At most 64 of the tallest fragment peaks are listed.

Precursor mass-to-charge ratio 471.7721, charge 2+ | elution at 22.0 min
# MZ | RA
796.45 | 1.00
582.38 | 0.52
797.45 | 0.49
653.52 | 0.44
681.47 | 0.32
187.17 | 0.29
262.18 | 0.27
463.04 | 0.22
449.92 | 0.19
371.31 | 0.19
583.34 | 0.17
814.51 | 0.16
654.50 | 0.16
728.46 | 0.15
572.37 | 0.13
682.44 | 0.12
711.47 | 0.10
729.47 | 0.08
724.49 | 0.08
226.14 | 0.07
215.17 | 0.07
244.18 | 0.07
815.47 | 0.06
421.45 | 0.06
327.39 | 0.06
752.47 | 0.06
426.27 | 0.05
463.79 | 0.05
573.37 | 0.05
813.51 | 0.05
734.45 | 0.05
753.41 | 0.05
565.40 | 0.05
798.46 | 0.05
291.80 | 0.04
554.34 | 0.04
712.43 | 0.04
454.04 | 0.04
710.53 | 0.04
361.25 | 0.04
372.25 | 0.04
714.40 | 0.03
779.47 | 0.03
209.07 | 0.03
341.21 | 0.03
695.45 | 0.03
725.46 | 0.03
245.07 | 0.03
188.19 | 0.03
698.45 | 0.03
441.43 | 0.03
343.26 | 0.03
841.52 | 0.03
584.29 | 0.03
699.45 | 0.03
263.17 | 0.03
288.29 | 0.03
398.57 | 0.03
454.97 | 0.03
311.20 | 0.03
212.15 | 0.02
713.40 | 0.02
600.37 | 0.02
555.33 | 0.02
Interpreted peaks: 262.18: y2+ +DK; 361.25: y3+ +V; 572.37: y5+ +PN; 728.46: y6+ +R; 841.52: y7+ +I; 215.17: b2+ +TI; 371.31: b3+ +R; 582.38: b5+ +PN; 681.47: b6+ +V; 796.45: b7+ +D; 244.18: y2-H2O+; 710.53: y6-H2O+; 711.47: y6-NH3+; 565.40: b5-NH3+; 779.47: b7-NH3+; 187.17: a2+; 463.04: precursor-H2O++; 372.25: b3+ M+1; 573.37: y5+ M+1; 583.34: b5+ M+1; 682.44: b6+ M+1; 712.43: y6-NH3+ M+1; 729.47: y6+ M+1; 797.45: b7+ M+1
Putative peptide: TIRPNVDK
Probability correct: 99%
Mods: none
Error: +0.2 ppm
Bonds covered: 6 of 7
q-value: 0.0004
Residues the ladder does not order: P4-N5

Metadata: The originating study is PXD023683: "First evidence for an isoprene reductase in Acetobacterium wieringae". Pooled cell aggregates bead-beaten, 30 kDa filter washed, FASP with DTT/iodoacetamide and trypsin; nanoLC C18 30 min gradient, Orbitrap Fusion Lumos positive ESI data-dependent acquisition, label-free. The peptides result from digestion with trypsin. Instrument: Orbitrap Fusion Lumos; fragmentation: HCD. Low-resolution MS/MS; allow 0.5 m/z on fragment masses.